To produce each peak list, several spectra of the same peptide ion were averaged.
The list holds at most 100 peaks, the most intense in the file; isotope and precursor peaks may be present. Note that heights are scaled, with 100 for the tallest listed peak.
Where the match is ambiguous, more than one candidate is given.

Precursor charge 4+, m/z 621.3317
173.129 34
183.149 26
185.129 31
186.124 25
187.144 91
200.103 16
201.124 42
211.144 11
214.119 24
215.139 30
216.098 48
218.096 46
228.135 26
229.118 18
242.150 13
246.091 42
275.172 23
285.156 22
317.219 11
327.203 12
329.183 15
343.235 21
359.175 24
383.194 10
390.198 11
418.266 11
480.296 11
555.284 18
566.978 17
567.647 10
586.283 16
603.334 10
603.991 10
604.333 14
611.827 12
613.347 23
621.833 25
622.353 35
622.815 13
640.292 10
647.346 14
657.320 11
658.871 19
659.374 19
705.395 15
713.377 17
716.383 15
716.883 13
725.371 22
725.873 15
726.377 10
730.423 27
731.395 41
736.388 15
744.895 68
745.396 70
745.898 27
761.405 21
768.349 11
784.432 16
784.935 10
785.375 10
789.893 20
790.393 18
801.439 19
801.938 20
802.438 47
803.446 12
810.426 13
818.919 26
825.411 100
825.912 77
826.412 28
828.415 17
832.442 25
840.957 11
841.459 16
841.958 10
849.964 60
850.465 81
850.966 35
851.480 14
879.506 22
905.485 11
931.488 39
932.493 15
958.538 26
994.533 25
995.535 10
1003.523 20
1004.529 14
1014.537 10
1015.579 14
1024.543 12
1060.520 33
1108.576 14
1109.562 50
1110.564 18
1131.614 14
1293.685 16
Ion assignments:
- 201.124: y4-NH3++
- 216.098: b2
- 317.219: y3
- 329.183: b3
- 418.266: y4
- 586.283: b5
- 640.292: b6-NH3
- 657.320: b6
- 658.871: y12++
- 659.374: y12++ isotope
- 731.395: b14-H2O++
- 768.349: b7-NH3
- 785.375: b7
- 840.957: y16-NH3++
- 841.459: y16-NH3++ isotope
- 841.958: y16-NH3++ 2nd isotope
- 1003.523: y9
- 1004.529: y9 isotope
- 1131.614: y10
Best candidate: TNLQEAQPLGNGKKAEQWATGLK, 90%
Monoisotopic mass: 2481.2976 Da
Protein: Outer membrane porin F (ompF, P02931)
Organism: Escherichia coli
Order taken from the database: T1-N2, Q4-E5, P8-N11, G12-K13, A15-A19, G21-K23

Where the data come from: The biological source of the sample is Escherichia coli. Ion dissociation was performed by HCD.